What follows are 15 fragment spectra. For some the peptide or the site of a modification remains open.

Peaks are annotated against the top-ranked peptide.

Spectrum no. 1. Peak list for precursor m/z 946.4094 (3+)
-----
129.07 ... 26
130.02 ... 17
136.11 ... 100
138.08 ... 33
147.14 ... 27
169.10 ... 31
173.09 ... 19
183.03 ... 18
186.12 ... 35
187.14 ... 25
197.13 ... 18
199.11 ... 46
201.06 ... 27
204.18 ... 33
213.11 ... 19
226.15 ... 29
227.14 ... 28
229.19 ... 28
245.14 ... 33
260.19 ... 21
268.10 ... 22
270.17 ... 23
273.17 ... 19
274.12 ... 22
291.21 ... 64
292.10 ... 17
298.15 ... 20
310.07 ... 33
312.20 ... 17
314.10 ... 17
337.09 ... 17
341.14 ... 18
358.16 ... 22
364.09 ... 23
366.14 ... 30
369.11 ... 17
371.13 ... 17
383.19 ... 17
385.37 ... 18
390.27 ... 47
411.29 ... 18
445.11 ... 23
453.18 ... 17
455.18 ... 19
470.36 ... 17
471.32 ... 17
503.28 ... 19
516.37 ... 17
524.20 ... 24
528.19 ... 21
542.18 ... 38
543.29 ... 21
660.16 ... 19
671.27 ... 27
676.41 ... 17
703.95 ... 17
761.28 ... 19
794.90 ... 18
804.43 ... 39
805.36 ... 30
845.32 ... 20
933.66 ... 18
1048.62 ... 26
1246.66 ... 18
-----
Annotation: no assignments
Candidate: no confident match
Observed mass: 2836.206 Da

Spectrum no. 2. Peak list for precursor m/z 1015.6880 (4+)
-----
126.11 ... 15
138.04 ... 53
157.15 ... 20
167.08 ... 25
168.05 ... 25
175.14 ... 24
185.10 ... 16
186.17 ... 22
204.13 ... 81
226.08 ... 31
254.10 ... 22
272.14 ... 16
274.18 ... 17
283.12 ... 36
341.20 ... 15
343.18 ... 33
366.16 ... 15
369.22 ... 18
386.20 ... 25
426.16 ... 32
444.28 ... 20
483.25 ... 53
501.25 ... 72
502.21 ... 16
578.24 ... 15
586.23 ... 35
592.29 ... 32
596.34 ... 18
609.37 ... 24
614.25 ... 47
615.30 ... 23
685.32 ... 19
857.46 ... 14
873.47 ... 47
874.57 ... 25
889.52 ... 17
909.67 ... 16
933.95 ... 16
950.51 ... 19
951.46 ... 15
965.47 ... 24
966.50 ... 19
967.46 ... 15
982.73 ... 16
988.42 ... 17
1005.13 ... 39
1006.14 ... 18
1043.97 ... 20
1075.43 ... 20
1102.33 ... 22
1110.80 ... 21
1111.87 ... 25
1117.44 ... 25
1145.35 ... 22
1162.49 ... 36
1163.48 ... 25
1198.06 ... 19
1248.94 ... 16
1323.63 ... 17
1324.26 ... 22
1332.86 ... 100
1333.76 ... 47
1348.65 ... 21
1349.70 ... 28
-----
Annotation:
- 157.15: y(1)-H2O
- 167.08: y(3)^2+
- 175.14: y(1)
- 343.18: b(4)-H2O
- 386.20: y(4)-H2O
- 501.25: b(6)-H2O
- 502.21: b(6)-H2O isotope
- 592.29: y(6)
- 614.25: b(7)-H2O
- 615.30: b(7)-H2O isotope
- 873.47: y(9)
- 874.57: y(9) isotope
- 933.95: b(28)^3+
- 988.42: y(10)
- 1005.13: y(20)^2+
- 1075.43: y(11)
- 1162.49: y(12)
- 1163.48: y(12) isotope
- 1198.06: y(24)^2+
- 1248.94: y(25)^2+
- 1332.86: y(27)^2+
- 1348.65: y(14)
Candidate: SASDTGIPSS(+79.97)PQGMPATSSPDHGDHTLSVSSDSGHSTASAR [0.50]; or S(+79.97)ASDTGIPSSPQGMPATSSPDHGDHTLSVSSDSGHSTASAR [0.10]; or SAS(+79.97)DTGIPSSPQGMPATSSPDHGDHTLSVSSDSGHSTASAR [0.10]; or SASDTGIPS(+79.97)SPQGMPATSSPDHGDHTLSVSSDSGHSTASAR [0.10]
The fragments leave the site open.
Observed mass: 4058.723 Da

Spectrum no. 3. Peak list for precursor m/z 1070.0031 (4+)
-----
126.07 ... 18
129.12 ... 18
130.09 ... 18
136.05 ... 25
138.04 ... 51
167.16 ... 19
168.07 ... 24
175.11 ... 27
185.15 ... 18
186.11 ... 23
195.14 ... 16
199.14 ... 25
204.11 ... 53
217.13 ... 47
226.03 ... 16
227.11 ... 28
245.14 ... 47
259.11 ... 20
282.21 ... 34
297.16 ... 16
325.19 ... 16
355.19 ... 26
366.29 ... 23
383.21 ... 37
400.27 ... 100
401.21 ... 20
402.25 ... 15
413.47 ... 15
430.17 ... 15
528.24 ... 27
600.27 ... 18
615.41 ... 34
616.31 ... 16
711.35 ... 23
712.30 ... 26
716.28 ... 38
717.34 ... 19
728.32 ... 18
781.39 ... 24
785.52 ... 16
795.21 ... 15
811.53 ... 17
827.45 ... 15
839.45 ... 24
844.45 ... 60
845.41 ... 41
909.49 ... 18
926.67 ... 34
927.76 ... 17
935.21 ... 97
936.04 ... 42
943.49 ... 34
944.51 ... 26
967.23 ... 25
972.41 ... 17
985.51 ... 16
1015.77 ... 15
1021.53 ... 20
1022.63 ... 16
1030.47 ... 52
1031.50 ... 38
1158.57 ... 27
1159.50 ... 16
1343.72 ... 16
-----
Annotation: no assignments
Candidate: unknown
Observed mass: 4275.983 Da

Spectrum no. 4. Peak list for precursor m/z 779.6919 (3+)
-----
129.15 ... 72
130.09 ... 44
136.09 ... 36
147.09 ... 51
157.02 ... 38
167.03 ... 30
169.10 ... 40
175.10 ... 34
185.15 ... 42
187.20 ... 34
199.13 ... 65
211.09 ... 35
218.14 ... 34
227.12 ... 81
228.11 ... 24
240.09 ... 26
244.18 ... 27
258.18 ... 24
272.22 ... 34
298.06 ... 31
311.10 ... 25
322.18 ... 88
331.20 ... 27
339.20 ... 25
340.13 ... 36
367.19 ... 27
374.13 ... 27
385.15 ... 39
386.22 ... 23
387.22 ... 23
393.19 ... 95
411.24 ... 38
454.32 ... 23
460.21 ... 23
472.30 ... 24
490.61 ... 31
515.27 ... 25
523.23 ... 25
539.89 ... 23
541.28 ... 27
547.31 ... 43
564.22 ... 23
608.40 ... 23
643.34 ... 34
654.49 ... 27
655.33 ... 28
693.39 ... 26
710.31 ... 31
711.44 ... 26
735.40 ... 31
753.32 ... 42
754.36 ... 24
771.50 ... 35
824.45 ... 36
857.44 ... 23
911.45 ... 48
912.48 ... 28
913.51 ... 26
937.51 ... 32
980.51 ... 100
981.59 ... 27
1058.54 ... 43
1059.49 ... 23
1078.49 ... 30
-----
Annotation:
- 136.09: imm Y
- 147.09: y(1)
- 218.14: y(2)
- 331.20: y(3) or a(3)
- 454.32: b(4)-H2O
- 460.21: y(4)
- 472.30: b(4)
- 541.28: b(5)-H2O
- 547.31: y(5)
- 693.39: y(6)-NH3
- 710.31: y(6)
- 824.45: y(7)
- 911.45: y(8)
- 912.48: y(8) isotope
- 1058.54: y(9)
- 1059.49: y(9) isotope
Candidate: ETKLSTEPS(+79.97)PEFSNYSEIAK [0.40]; or ETKLS(+79.97)TEPSPEFSNYSEIAK [0.30]; or ETKLST(+79.97)EPSPEFSNYSEIAK [0.15]; or ET(+79.97)KLSTEPSPEFSNYSEIAK [0.10]
The fragments leave the site open.
Observed mass: 2336.054 Da

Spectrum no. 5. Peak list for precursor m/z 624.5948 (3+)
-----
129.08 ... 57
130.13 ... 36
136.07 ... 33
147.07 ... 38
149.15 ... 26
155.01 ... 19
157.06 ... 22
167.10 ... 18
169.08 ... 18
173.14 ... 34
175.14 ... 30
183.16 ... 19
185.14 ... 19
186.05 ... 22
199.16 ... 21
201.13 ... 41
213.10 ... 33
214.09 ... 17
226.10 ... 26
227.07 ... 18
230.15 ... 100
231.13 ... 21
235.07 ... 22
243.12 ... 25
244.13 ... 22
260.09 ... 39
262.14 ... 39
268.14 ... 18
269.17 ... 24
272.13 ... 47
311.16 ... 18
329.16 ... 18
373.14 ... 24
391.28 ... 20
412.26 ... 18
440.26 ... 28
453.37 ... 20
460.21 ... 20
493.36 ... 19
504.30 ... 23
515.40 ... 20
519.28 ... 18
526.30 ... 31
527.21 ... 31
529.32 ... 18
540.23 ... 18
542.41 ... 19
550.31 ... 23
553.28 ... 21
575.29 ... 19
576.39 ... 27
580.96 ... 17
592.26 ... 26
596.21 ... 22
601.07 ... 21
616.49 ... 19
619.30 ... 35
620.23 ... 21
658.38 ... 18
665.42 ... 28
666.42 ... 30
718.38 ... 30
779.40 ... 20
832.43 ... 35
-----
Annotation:
- 129.08: y(1)-H2O
- 147.07: y(1)
- 243.12: b(2)-NH3
- 260.09: b(2)
- 262.14: y(2)
- 373.14: y(3)-H2O
- 391.28: y(3)
- 460.21: b(4)
- 504.30: y(4)
- 550.31: y(10)-H3PO4^2+
- 592.26: precursor-H3PO4^3+
- 619.30: y(5)
- 718.38: y(6)
- 832.43: y(7)
Candidate: MQAESQS(+79.97)PTNVDLEDK [0.70]; or MQAESQSPT(+79.97)NVDLEDK [0.20]; or MQAES(+79.97)QSPTNVDLEDK [0.05]
The fragments leave the site open.
Observed mass: 1870.763 Da

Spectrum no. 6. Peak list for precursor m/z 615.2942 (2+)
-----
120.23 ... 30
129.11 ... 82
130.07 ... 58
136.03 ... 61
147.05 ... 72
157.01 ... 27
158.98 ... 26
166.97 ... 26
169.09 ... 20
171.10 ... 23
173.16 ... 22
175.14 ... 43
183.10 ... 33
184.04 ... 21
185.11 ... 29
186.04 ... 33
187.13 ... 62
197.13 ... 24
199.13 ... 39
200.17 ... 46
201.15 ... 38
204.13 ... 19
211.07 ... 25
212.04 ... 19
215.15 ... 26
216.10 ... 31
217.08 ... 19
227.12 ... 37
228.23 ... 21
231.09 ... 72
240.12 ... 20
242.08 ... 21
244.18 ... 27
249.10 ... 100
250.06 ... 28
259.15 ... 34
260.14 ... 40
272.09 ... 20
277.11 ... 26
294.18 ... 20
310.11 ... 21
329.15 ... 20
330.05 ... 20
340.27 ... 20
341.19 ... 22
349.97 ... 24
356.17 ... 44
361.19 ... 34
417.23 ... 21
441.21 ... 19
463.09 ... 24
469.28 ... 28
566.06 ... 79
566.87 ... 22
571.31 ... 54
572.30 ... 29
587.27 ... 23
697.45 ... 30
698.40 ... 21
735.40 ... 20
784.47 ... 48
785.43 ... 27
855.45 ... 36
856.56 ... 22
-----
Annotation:
- 120.23: imm F
- 129.11: y(1)-H2O
- 147.05: y(1)
- 242.08: y(2)-H2O
- 249.10: a(2)
- 259.15: b(2)-H2O
- 260.14: y(2)
- 277.11: b(2)
- 330.05: b(3)-H2O
- 361.19: y(3)
- 417.23: b(4)-H2O
- 566.06: precursor-H3PO4^2+
- 571.31: y(5)
- 697.45: y(7)-H3PO4
- 784.47: y(8)-H3PO4
- 785.43: y(8)-H3PO4 isotope
- 855.45: y(9)-H3PO4
- 856.56: y(9)-H3PO4 isotope
Candidate: EFASGS(+79.97)PLTLK [0.70]; or EFAS(+79.97)GSPLTLK [0.30]
The fragments leave the site open.
Observed mass: 1228.574 Da

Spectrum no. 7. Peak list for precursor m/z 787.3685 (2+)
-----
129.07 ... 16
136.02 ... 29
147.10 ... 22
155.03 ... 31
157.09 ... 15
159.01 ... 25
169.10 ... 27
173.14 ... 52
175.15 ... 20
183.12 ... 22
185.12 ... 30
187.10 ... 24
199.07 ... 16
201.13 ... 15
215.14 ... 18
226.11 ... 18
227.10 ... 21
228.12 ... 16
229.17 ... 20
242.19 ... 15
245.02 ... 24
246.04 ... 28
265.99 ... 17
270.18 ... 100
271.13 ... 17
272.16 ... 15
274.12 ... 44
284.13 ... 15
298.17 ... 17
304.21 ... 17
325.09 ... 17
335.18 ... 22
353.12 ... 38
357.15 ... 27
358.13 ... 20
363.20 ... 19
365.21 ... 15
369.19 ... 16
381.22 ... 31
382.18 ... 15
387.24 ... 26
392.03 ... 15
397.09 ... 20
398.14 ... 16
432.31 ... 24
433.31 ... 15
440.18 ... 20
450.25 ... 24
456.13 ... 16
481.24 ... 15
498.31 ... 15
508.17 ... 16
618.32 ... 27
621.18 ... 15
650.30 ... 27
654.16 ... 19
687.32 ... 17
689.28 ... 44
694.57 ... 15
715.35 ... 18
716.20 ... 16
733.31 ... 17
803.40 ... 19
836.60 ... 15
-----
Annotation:
- 155.03: y(2)-H2O
- 159.01: imm W
- 173.14: y(2)
- 246.04: a(2)
- 270.18: y(3)
- 274.12: b(2)
- 357.15: y(4)
- 369.19: b(3)-H2O
- 387.24: b(3)
- 456.13: y(5) or b(4)-H2O
- 650.30: y(7)
Candidate: SWLSPSVS(+79.97)PPVSPGP [0.90]
Observed mass: 1572.722 Da

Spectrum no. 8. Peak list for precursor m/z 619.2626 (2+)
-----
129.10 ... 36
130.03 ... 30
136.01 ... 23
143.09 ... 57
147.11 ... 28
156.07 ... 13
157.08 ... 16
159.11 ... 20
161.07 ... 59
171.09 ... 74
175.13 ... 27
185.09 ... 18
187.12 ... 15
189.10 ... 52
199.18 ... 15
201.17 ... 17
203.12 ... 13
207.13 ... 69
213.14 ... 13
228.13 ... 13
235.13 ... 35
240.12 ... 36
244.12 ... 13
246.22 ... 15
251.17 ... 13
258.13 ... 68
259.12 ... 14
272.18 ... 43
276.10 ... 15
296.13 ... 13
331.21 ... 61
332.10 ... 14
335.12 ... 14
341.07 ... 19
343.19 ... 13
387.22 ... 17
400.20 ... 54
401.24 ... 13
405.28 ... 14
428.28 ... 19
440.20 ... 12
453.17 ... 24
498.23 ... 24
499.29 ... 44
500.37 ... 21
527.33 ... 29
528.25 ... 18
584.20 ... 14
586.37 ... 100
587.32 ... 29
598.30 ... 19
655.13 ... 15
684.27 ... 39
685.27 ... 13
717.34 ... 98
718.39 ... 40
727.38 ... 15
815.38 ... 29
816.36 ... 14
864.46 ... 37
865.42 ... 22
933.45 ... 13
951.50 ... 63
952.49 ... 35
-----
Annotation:
- 129.10: y(1)-H2O
- 147.11: y(1)
- 161.07: a(2)
- 171.09: b(2)-H2O
- 189.10: b(2)
- 258.13: b(3)-H2O
- 276.10: b(3)
- 331.21: y(3)
- 400.20: y(4)-H3PO4
- 401.24: y(4)-H3PO4 isotope
- 405.28: b(4)-H2O
- 498.23: y(4)
- 499.29: y(5)-H3PO4
- 586.37: y(6)-H3PO4
- 587.32: y(6)-H3PO4 isotope
- 684.27: y(6)
- 685.27: y(6) isotope
- 717.34: y(7)-H3PO4
- 718.39: y(7)-H3PO4 isotope
- 815.38: y(7)
- 816.36: y(7) isotope
- 864.46: y(8)-H3PO4
- 865.42: y(8)-H3PO4 isotope
- 951.50: y(9)-H3PO4
- 952.49: y(9)-H3PO4 isotope
Candidate: STSFMSVS(+79.97)PSK [0.90]; or STSFMSVSPS(+79.97)K [0.05]
The fragments leave the site open.
Observed mass: 1236.511 Da

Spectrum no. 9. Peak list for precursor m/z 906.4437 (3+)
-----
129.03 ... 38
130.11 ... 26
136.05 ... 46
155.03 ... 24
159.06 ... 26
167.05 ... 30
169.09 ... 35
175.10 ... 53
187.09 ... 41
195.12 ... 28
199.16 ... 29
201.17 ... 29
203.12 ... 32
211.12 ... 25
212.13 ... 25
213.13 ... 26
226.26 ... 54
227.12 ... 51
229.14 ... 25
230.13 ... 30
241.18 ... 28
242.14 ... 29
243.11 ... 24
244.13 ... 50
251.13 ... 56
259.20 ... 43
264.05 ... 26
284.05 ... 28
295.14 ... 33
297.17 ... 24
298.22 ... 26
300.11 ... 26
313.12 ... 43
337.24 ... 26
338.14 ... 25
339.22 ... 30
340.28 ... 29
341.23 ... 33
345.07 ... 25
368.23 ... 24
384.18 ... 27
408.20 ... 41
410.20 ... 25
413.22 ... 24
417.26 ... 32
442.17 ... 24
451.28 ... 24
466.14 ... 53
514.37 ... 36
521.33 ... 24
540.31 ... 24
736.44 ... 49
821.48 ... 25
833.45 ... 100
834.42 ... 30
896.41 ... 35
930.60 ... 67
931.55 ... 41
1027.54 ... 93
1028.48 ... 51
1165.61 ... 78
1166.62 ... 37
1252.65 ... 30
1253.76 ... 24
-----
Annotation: no assignments
Candidate: not identified
Observed mass: 2716.309 Da

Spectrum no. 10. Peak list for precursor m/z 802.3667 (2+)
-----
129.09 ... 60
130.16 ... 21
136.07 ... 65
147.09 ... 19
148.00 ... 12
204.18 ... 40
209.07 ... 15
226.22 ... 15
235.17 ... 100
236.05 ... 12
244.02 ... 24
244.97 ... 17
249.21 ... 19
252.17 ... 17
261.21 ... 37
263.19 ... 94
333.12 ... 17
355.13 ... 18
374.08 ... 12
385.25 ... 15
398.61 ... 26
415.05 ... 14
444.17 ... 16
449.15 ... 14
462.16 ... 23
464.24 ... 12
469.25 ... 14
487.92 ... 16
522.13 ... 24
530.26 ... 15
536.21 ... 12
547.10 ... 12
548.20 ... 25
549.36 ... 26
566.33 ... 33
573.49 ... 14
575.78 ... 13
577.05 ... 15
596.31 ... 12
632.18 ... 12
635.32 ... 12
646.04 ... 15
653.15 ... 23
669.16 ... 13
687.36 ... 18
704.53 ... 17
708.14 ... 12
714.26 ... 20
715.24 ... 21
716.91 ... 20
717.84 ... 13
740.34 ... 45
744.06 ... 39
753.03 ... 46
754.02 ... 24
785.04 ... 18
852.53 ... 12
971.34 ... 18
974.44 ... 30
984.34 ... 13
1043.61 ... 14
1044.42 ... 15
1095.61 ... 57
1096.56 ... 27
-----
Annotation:
- 129.09: y(1)-H2O
- 136.07: imm Y
- 147.09: y(1)
- 235.17: a(2)
- 261.21: y(2)
- 263.19: b(2)
- 469.25: y(4)
- 487.92: y(9)^2+
- 566.33: y(5)
- 635.32: y(6)-H2O
- 740.34: y(7)
- 974.44: y(9)
- 1043.61: y(10)-H3PO4
Candidate: VYISS(+79.97)PHSSPAHNK [0.90]; or VYIS(+79.97)SPHSSPAHNK [0.05]
The fragments leave the site open.
Observed mass: 1602.719 Da

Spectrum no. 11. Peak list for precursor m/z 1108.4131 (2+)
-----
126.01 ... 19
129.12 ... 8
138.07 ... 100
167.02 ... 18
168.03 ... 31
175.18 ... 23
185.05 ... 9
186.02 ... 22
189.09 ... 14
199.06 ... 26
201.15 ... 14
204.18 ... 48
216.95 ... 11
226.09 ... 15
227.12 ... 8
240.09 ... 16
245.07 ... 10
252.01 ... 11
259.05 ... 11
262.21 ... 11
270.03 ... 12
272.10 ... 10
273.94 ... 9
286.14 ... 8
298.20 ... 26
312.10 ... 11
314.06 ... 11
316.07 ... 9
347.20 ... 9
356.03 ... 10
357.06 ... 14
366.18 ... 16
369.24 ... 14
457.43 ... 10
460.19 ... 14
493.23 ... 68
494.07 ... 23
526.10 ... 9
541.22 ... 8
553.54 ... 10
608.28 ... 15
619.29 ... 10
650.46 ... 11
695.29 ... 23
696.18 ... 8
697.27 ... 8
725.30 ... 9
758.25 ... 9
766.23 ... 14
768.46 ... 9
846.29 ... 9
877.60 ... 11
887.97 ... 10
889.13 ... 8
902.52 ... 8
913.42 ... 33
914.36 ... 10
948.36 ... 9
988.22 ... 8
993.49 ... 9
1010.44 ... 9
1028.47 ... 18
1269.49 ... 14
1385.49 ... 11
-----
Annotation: no assignments
Candidate: unknown
Observed mass: 2214.812 Da

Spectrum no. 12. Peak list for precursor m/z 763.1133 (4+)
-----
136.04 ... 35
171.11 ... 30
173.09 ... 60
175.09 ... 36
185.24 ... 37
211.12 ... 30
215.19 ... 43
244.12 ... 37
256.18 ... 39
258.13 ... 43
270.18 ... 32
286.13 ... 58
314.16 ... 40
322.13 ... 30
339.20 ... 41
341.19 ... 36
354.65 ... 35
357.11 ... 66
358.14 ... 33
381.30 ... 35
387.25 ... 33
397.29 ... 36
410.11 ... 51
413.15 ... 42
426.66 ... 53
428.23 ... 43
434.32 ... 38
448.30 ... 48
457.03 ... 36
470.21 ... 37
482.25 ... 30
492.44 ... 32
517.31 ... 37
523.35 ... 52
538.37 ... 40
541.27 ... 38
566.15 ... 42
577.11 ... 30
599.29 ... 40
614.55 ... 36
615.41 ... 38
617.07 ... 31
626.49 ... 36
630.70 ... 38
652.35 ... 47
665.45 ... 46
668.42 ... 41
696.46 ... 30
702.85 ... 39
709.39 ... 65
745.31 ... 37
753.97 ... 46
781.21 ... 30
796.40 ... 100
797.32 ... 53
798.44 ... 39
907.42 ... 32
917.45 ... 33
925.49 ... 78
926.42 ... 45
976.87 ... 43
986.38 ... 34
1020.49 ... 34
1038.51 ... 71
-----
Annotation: no assignments
Candidate: no reliable match
Observed mass: 3048.424 Da

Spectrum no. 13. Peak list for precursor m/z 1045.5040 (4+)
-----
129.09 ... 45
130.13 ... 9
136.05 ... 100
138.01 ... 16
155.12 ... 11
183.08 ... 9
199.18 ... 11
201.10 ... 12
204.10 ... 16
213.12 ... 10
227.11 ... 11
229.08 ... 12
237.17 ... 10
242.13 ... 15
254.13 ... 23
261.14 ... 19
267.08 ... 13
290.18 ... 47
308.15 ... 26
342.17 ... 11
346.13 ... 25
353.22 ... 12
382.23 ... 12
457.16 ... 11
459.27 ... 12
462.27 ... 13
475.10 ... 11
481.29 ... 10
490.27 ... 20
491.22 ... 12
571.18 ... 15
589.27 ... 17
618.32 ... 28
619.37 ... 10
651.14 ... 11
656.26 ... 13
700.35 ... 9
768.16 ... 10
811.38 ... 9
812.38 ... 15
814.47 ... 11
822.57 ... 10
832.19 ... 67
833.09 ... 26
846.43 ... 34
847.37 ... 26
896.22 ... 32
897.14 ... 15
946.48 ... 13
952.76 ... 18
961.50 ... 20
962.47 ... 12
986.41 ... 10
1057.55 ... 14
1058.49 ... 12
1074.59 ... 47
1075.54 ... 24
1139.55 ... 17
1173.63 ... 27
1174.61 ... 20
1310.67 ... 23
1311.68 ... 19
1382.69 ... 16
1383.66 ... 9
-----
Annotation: no assignments
Candidate: no reliable match
Observed mass: 4177.987 Da

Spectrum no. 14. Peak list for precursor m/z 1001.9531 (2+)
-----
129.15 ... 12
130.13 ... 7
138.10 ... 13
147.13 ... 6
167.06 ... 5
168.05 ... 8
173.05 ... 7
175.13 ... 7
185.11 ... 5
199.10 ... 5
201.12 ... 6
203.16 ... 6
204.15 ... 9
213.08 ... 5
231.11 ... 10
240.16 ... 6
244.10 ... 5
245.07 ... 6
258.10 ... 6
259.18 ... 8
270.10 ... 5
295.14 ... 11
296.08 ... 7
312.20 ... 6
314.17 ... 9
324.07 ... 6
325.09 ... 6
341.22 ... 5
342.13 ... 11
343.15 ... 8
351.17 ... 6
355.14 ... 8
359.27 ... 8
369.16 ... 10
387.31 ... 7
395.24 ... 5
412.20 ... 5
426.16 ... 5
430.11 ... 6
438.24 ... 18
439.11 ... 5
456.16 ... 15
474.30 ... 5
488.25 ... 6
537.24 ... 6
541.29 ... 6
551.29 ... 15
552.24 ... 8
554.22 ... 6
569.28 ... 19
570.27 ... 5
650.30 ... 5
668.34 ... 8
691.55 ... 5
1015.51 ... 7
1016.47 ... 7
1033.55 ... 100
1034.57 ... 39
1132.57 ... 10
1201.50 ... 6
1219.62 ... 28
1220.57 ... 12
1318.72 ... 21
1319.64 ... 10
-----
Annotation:
- 175.13: y(1)
- 244.10: y(2)-H2O
- 245.07: y(2)-NH3
- 258.10: b(3)-H3PO4
- 341.22: y(3)-H2O
- 342.13: y(3)-NH3
- 359.27: y(3)
- 387.31: b(4)-H3PO4
- 474.30: b(5)-H3PO4
- 554.22: b(5)-H2O
- 1015.51: y(11)-H2O
- 1033.55: y(11)
- 1034.57: y(11) isotope
- 1132.57: y(12)
- 1219.62: y(13)
- 1220.57: y(13) isotope
- 1318.72: y(14)
- 1319.64: y(14) isotope
Candidate: TSS(+79.97)ESIVSVPASSTSGSPSR [0.40]; or TS(+79.97)SESIVSVPASSTSGSPSR [0.35]; or T(+79.97)SSESIVSVPASSTSGSPSR [0.15]; or TSSES(+79.97)IVSVPASSTSGSPSR [0.10]
The fragments leave the site open.
Observed mass: 2001.892 Da

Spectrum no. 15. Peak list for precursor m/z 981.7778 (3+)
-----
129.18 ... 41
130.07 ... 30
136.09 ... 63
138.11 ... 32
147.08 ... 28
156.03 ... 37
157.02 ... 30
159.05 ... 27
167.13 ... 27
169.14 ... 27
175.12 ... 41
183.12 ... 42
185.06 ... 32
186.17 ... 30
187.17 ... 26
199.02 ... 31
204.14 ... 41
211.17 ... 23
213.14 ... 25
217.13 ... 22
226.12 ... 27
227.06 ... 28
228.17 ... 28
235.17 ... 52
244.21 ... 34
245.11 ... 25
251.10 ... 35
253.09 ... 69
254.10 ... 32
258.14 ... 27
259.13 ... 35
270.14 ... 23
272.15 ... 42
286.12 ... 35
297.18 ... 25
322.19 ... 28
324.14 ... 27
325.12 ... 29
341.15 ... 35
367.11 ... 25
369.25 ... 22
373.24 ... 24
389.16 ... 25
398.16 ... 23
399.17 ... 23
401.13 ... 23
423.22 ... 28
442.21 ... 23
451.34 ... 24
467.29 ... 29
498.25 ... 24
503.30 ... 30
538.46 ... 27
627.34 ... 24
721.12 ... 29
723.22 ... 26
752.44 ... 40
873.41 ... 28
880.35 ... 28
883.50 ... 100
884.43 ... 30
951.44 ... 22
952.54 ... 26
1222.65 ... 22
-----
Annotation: no assignments
Candidate: unknown
Observed mass: 2942.312 Da

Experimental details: Sample from Mus musculus. Instrument for these spectra: Orbitrap Fusion Lumos. The fragment scans are low resolution (about ±0.5 m/z).